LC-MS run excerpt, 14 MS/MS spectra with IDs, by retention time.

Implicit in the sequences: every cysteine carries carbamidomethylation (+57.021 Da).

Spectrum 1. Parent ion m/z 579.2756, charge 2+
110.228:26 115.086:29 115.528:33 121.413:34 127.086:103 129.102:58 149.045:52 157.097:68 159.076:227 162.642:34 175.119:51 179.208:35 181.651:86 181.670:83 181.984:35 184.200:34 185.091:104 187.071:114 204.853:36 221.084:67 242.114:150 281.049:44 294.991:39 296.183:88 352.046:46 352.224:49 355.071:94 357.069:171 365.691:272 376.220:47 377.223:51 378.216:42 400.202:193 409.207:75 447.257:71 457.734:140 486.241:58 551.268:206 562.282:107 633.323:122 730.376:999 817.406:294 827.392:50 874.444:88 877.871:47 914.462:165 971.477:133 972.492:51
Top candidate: DAGPSPADASAAK
Reliability: very strong, 99%
Modified residues: none
Share of listed intensity explained: 65%
Backbone bonds with an ion: 8 of 12
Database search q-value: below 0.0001
Precursor neutral mass: 1156.537 Da
Residues whose order the peaks leave open: D1-A2, S10-K13
Marked peaks: 730.376 (y8) | 817.406 (y9) | 365.691 (y8^2) | 159.076 (a2) | 400.202 (y9-H2O^2) | 914.462 (y10) | 242.114 (int(GPS)) | 457.734 (y10^2) | 971.477 (y11) | 633.323 (y7) | 187.071 (b2) | 562.282 (y6) | 185.091 (int(PS)) | 409.207 (y9^2) | 447.257 (y5) | 157.097 (int(PS-CO)) | 129.102 (y1-H2O) | 486.241 (y11^2) | 376.220 (y4)

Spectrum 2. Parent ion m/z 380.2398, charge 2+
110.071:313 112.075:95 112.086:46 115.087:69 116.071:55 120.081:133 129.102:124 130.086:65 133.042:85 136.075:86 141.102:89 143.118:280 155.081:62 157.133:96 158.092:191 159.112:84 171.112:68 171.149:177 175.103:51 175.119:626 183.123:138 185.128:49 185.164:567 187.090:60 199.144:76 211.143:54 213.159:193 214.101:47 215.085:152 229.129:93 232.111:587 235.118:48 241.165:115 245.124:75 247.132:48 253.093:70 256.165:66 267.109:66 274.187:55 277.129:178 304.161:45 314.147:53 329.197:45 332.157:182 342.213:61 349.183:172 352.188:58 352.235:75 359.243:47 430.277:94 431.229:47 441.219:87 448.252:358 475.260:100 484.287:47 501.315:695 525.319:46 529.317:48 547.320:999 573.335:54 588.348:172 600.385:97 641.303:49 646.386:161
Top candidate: IVVVSSR
Reliability: very strong, 99%
Modified residues: none
Share of listed intensity explained: 39%
Backbone bonds with an ion: 5 of 6
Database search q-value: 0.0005
Precursor neutral mass: 758.465 Da
Residues whose order the peaks leave open: none
Marked peaks: 547.320 (y5) | 175.119 (y1) | 185.164 (a2) | 448.252 (y4) | 213.159 (b2) | 158.092 (y1-NH3) | 332.157 (y3-NH3) | 349.183 (y3) | 646.386 (y6) | 245.124 (y2-NH3) | 431.229 (y4-NH3) | 112.086 (imm R-NH3)
Probably mixed in: CVAALAR/2 at m/z 380.71, with 359.243 (y3) | 430.277 (y4) | 501.315 (y5) | 600.385 (y6)

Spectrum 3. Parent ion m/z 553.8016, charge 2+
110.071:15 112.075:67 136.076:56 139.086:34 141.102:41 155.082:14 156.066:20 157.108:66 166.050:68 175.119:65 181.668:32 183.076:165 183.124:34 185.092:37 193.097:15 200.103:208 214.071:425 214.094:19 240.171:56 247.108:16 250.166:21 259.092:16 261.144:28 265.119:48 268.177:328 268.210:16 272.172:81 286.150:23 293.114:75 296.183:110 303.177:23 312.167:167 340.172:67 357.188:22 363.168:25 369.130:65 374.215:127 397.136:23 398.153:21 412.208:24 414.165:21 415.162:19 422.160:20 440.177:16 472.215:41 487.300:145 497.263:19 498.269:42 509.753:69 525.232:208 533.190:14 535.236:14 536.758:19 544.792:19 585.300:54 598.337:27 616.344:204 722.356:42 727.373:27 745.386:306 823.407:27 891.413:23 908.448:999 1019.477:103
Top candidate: LGLTHSPEPR
Reliability: strong, 90%
Modified residues: none
Share of listed intensity explained: 9%
Backbone bonds with an ion: 7 of 9
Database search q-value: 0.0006
Precursor neutral mass: 1105.589 Da
Residues whose order the peaks leave open: G2-L3, P7-E8
Marked peaks: 272.172 (y2) | 157.108 (y1-H2O) | 175.119 (y1) | 585.300 (y5) | 498.269 (y4) | 722.356 (y6) | 823.407 (y7) | 412.208 (y7^2) | 544.792 (precursor-H2O^2) | 497.263 (y9^2) | 110.071 (imm H)
Probably mixed in: AQYEEIAQR/2 at m/z 554.27, with 200.103 (b2) | 303.177 (y2) | 363.168 (b3) | 374.215 (y3) | 487.300 (y4) | 616.344 (y5) | 745.386 (y6) | 908.448 (y7)

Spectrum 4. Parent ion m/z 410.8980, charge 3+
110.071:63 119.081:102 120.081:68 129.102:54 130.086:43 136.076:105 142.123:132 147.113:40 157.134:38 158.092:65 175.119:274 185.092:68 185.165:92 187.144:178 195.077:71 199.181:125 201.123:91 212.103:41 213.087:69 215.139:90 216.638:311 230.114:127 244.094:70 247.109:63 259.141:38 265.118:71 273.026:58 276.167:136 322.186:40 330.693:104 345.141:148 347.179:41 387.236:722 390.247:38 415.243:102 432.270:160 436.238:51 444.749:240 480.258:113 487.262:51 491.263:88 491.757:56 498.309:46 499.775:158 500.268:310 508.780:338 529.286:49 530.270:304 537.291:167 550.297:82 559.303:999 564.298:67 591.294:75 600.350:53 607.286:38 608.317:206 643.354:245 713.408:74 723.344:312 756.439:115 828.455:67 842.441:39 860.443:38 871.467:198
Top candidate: ITQDLLDRTR
Reliability: very strong, 99%
Modified residues: none
Share of listed intensity explained: 66%
Backbone bonds with an ion: 8 of 9
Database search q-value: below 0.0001
Precursor neutral mass: 1229.672 Da
Residues whose order the peaks leave open: L6-D7
Marked peaks: 559.303 (y9^2) | 387.236 (y6^2) | 508.780 (y8^2) | 216.638 (y3^2) | 500.268 (y8-NH3^2) | 530.270 (y4-NH3) | 175.119 (y1) | 643.354 (y5-NH3) | 444.749 (y7^2) | 871.467 (y7-NH3) | 187.144 (a2) | 432.270 (y3) | 499.775 (y8-H2O^2) | 345.141 (int(TQD)) | 276.167 (y2) | 230.114 (int(TQ)) | 756.439 (y6-NH3) | 330.693 (y5^2) | 415.243 (y3-NH3) | 215.139 (b2) | 550.297 (y9-H2O^2) | 244.094 (int(QD)) | 158.092 (y1-NH3) | 436.238 (y7-NH3^2) | 529.286 (y4-H2O) | 212.103 (int(TQ-H2O)) | 259.141 (y2-NH3)

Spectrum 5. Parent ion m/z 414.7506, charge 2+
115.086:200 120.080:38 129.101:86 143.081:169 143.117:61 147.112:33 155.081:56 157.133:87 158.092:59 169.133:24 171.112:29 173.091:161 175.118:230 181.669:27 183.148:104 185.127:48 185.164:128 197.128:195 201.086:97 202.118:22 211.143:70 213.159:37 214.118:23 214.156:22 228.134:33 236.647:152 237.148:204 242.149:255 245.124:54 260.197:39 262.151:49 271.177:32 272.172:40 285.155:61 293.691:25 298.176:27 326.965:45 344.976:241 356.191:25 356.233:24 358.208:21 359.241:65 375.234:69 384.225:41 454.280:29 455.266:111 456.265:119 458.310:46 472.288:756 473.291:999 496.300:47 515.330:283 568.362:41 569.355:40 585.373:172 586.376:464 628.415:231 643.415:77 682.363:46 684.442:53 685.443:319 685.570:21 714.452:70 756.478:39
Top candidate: AELGVALR
Reliability: very strong, 99%
Modified residues: none
Share of listed intensity explained: 16%
Backbone bonds with an ion: 5 of 7
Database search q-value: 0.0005
Precursor neutral mass: 827.487 Da
Residues whose order the peaks leave open: A1-E2, A6-L7
Marked peaks: 515.330 (y5) | 628.415 (y6) | 175.118 (y1) | 173.091 (a2) | 201.086 (b2) | 359.241 (y3) | 158.092 (y1-NH3) | 458.310 (y4) | 271.177 (y2-NH3)
Probably mixed in: AAVLPLSR/2 at m/z 413.76, with 143.081 (b2) | 242.149 (b3) | 262.151 (y2) | 375.234 (y3) | 472.288 (y4) | 585.373 (y5) | 684.442 (y6)

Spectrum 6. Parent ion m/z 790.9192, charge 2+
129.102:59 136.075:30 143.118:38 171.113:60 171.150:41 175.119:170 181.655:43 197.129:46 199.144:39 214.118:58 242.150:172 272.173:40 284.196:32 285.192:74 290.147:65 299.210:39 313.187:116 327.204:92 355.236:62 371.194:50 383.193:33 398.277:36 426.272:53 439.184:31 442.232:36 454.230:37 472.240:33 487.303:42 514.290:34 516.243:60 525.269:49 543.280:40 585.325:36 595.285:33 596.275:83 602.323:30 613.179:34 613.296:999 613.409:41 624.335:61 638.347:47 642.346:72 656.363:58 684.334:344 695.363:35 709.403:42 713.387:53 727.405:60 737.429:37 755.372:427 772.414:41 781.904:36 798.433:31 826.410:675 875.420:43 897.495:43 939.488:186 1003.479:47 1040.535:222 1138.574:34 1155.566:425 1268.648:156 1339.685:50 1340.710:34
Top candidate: VAAALDTLAAAPPEDR
Reliability: very strong, 99%
Modified residues: none
Share of listed intensity explained: 76%
Backbone bonds with an ion: 13 of 15
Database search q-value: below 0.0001
Precursor neutral mass: 1579.824 Da
Residues whose order the peaks leave open: V1-A2, P13-E14
Marked peaks: 613.296 (y5) | 826.410 (y8) | 755.372 (y7) | 1155.566 (y11) | 684.334 (y6) | 1040.535 (y10) | 939.488 (y9) | 242.150 (b3) | 175.119 (y1) | 1268.648 (y12) | 313.187 (b4) | 327.204 (int(AAAL)) | 596.275 (y5-NH3) | 285.192 (a4) | 642.346 (b7) | 290.147 (y2) | 624.335 (b7-H2O) | 171.113 (b2) | 516.243 (y4) | 214.118 (int(AAA)) | 426.272 (b5) | 1339.685 (y13) | 371.194 (int(AALD)) | 143.118 (a2) | 398.277 (a5) | 595.285 (y5-H2O) | 439.184 (int(PPED))

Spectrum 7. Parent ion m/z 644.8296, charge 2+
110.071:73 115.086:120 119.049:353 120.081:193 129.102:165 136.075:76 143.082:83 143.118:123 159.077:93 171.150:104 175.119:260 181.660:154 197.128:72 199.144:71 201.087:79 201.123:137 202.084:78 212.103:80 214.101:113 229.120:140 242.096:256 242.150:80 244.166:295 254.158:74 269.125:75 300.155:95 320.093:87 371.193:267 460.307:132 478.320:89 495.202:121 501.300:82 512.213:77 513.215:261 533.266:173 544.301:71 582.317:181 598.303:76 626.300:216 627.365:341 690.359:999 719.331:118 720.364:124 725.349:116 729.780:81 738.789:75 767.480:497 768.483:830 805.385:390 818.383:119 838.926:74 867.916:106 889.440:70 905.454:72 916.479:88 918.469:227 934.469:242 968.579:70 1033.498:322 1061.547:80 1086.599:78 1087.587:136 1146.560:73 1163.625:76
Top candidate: AALDIDPAFAER
Reliability: very strong, 99%
Modified residues: none
Share of listed intensity explained: 28%
Backbone bonds with an ion: 6 of 11
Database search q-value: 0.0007
Precursor neutral mass: 1287.645 Da
Residues whose order the peaks leave open: P7-E11
Marked peaks: 690.359 (y6) | 805.385 (y7) | 1033.498 (y9) | 371.193 (b4) | 175.119 (y1) | 918.469 (y8) | 120.081 (imm F) | 115.086 (a2) | 300.155 (int(ALD)) | 143.082 (b2)

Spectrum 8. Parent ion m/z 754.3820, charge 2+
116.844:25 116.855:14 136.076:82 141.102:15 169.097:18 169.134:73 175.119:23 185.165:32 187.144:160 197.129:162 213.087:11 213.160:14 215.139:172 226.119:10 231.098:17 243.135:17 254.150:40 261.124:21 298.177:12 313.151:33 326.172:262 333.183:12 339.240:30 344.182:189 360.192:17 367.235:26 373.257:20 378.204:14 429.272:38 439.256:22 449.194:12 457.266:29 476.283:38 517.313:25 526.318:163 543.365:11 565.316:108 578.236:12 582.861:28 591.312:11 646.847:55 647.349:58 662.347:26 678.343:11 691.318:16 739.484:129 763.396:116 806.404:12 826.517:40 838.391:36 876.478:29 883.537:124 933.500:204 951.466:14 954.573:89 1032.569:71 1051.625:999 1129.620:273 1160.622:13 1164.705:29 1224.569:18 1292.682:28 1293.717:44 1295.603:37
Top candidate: LVAGDTLFLEGCGR
Reliability: strong, 90%
Modified residues: only the fixed ones
Share of listed intensity explained: 5%
Backbone bonds with an ion: 8 of 13
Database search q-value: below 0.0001
Precursor neutral mass: 1506.749 Da
Residues whose order the peaks leave open: L1-V2, G4-T6, G11-G13
Marked peaks: 1295.603 (y12) | 838.391 (y7) | 185.165 (a2) | 175.119 (y1) | 1224.569 (y11) | 691.318 (y6) | 213.160 (b2) | 951.466 (y8) | 578.236 (y5) | 449.194 (y4)
Probably mixed in: TLYPVGITADSLTR/2 at m/z 753.91, with 215.139 (b2) | 378.204 (b3) | 476.283 (y4) | 591.312 (y5) | 662.347 (y6) | 763.396 (y7) | 876.478 (y8) | 933.500 (y9) | 1032.569 (y10) | 1129.620 (y11) | 1292.682 (y12)

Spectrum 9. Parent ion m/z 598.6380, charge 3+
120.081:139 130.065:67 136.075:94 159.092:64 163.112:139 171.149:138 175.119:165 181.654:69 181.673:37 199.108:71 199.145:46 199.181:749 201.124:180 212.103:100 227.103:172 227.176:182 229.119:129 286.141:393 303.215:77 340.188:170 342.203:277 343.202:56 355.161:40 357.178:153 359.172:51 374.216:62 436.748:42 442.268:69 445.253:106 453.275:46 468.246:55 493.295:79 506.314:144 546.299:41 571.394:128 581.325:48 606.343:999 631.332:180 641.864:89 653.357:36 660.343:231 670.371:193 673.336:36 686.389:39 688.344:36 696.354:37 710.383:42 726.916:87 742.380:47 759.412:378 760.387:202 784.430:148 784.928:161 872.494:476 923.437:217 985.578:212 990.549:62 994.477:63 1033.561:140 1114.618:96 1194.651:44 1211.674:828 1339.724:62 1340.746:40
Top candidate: VVTAAPNFAYEWAAQR
Reliability: very strong, 99%
Modified residues: none
Share of listed intensity explained: 14%
Backbone bonds with an ion: 8 of 15
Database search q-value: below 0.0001
Precursor neutral mass: 1792.892 Da
Residues whose order the peaks leave open: T3-A5, P6-F8, Y10-E11, A14-Q15
Marked peaks: 923.437 (y7) | 631.332 (y5) | 175.119 (y1) | 120.081 (imm F) | 171.149 (a2) | 445.253 (y4) | 136.075 (imm Y) | 442.268 (b5) | 159.092 (imm W) | 994.477 (y8) | 374.216 (y3) | 199.145 (b2)
Probably mixed in: LIDLGAPEIIVNNEKR/3 at m/z 598.68, with 227.176 (b2) | 303.215 (y2) | 342.203 (b3) | 546.299 (y4) | 660.343 (y5) | 759.412 (y6) | 872.494 (y7) | 985.578 (y8) | 1114.618 (y9) | 1211.674 (y10)

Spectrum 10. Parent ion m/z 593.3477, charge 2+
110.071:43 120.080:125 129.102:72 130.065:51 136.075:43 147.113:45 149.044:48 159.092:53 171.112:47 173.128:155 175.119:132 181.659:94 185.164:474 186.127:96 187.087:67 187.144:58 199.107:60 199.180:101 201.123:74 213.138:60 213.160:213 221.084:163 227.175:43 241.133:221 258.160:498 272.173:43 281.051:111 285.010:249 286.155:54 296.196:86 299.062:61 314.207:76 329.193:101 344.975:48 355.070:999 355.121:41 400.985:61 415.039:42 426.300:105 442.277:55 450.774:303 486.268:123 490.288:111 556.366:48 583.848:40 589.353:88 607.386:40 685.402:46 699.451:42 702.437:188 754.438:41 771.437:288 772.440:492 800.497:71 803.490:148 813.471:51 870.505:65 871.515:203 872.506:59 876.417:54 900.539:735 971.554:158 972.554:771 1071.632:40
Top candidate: WVPTLVTLEK
Reliability: very strong, 99%
Modified residues: none
Share of listed intensity explained: 24%
Backbone bonds with an ion: 6 of 9
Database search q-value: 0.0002
Precursor neutral mass: 1184.681 Da
Residues whose order the peaks leave open: W1-V2, T7-E9
Marked peaks: 900.539 (y8) | 258.160 (a2) | 450.774 (y8^2) | 702.437 (y6) | 803.490 (y7) | 490.288 (y4) | 589.353 (y5) | 129.102 (y1-H2O) | 286.155 (b2) | 159.092 (imm W) | 147.113 (y1)
Probably mixed in: LVTVSELLGPR/2 at m/z 592.36, with 175.119 (y1) | 213.160 (b2) | 272.173 (y2) | 314.207 (b3) | 329.193 (y3) | 442.277 (y4) | 771.437 (y7) | 870.505 (y8) | 971.554 (y9)

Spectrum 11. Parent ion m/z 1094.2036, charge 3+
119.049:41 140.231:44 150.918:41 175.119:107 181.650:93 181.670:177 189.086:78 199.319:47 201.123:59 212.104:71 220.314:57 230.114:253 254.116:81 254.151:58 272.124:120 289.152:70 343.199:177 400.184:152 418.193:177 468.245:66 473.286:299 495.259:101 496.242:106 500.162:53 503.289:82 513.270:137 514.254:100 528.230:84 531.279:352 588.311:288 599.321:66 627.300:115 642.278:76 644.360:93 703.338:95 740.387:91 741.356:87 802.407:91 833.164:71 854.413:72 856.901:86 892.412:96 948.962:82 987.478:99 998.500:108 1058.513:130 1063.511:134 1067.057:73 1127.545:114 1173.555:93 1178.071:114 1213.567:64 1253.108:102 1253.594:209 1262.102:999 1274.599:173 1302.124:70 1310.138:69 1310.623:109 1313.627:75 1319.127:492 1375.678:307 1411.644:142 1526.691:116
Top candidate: STTQLINPATEEVLASVDHTDANAVDDAVQR
Reliability: very strong, 99%
Modified residues: none
Share of listed intensity explained: 78%
Backbone bonds with an ion: 23 of 30
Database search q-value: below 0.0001
Precursor neutral mass: 3279.589 Da
Residues whose order the peaks leave open: S1-T2, T3-Q4, S16-V17, N23-A24, A28-Q30
Marked peaks: 1262.102 (y24^2) | 1319.127 (y25^2) | 531.279 (b5) | 1375.678 (y26^2) | 473.286 (y4) | 588.311 (y5) | 230.114 (int(TQ)) | 1253.594 (y24-NH3^2) | 343.199 (int(TQL)) | 418.193 (b4) | 1274.599 (y12) | 400.184 (b4-H2O) | 1411.644 (y13) | 513.270 (b5-H2O) | 1058.513 (y10) | 272.124 (b3-H2O) | 1526.691 (y14) | 627.300 (int(PATEEV)) | 1127.545 (y21^2) | 1178.071 (y22^2) | 1310.623 (y25-NH3^2) | 998.500 (y19^2) | 175.119 (y1) | 1253.108 (y24-H2O^2) | 514.254 (b5-NH3) | 987.478 (y9) | 892.412 (y17^2) | 703.338 (y6) | 644.360 (b6) | 1173.555 (y11) | 802.407 (y7) | 740.387 (b7-H2O) | 856.901 (y16^2) | 528.230 (int(PATEE)) | 948.962 (y18^2) | 189.086 (b2) | 212.104 (int(NP)) | 1310.138 (y25-H2O^2) | 1213.567 (y23^2)

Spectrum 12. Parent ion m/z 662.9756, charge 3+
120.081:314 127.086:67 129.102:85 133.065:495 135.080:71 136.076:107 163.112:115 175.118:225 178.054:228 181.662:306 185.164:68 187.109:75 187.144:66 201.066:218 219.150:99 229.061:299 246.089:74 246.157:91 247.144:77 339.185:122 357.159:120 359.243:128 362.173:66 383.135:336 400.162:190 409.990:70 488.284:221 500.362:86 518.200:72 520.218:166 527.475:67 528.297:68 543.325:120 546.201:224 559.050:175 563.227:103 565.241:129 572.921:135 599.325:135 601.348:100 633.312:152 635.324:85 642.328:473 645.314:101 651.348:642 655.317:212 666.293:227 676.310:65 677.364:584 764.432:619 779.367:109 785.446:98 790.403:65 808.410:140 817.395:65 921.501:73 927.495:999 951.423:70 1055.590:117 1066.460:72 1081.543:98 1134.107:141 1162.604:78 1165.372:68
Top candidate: VFIMGDCDQLMPEYLR
Reliability: strong, 90%
Modified residues: only the fixed ones
Share of listed intensity explained: 17%
Backbone bonds with an ion: 5 of 15
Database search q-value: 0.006
Precursor neutral mass: 1985.905 Da
Residues whose order the peaks leave open: V1-F2, I3-Q9, P12-L15
Marked peaks: 677.364 (y5) | 120.081 (imm F) | 175.118 (y1) | 808.410 (y6) | 339.185 (y5^2) | 136.076 (imm Y) | 645.314 (b6-H2O) | 219.150 (a2) | 247.144 (b2) | 921.501 (y7) | 790.403 (y6-H2O)

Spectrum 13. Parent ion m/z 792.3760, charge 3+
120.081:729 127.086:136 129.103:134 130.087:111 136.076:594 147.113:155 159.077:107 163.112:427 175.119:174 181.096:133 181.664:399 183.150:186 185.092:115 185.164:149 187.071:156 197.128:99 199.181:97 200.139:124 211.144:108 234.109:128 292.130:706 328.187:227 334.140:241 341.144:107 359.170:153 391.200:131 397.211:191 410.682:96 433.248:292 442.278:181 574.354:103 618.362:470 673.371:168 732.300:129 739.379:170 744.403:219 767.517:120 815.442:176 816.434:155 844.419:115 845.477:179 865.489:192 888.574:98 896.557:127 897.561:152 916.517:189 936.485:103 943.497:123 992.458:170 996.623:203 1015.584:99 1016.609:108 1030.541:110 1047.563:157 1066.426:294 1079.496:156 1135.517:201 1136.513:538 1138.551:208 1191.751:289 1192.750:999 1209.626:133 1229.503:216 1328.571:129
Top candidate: DQHPDVQMDYVMANLPFNIK
Reliability: strong, 90%
Modified residues: none
Share of listed intensity explained: 29%
Backbone bonds with an ion: 8 of 19
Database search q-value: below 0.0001
Precursor neutral mass: 2374.106 Da
Residues whose order the peaks leave open: D1-Q7, M8-D9, N14-L15, P16-I19
Marked peaks: 120.081 (imm F) | 136.076 (imm Y) | 618.362 (y5) | 1066.426 (b9) | 1229.503 (b10) | 916.517 (y8) | 845.477 (y7) | 992.458 (b17-H2O^2) | 1047.563 (y9) | 147.113 (y1) | 359.170 (int(PFN)) | 129.103 (y1-H2O) | 1328.571 (b11) | 130.087 (y1-NH3) | 1030.541 (y9-NH3) | 410.682 (b7^2)

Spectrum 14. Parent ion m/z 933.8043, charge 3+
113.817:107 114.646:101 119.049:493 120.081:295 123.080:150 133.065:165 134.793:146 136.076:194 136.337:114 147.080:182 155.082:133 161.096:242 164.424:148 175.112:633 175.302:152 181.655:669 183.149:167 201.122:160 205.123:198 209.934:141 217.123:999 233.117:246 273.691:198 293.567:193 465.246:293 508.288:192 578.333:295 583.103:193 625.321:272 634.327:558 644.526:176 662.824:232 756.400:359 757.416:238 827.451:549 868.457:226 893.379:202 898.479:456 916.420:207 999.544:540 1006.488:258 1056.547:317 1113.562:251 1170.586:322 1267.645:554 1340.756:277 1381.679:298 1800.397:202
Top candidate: YSDGTAANLLLADLGGPGGGTAAFTGYLR
Reliability: strong, 90%
Modified residues: none
Share of listed intensity explained: 42%
Backbone bonds with an ion: 12 of 28
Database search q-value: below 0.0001
Precursor neutral mass: 2798.391 Da
Residues whose order the peaks leave open: Y1-L10, L11-L14, F24-T25, G26-R29
Marked peaks: 634.327 (y13^2) | 1267.645 (y13) | 827.451 (y7) | 999.544 (y9) | 898.479 (y8) | 756.400 (y6) | 1170.586 (y12) | 1056.547 (y10) | 1381.679 (y15) | 120.081 (imm F) | 625.321 (y13-H2O^2) | 1006.488 (b10) | 1113.562 (y11) | 662.824 (y14^2) | 136.076 (imm Y) | 508.288 (y4) | 155.082 (int(GP))

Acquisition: The biological source of the sample is Mycobacterium tuberculosis H37Rv. The digesting enzyme was trypsin. Mass spectrometer: Orbitrap Eclipse.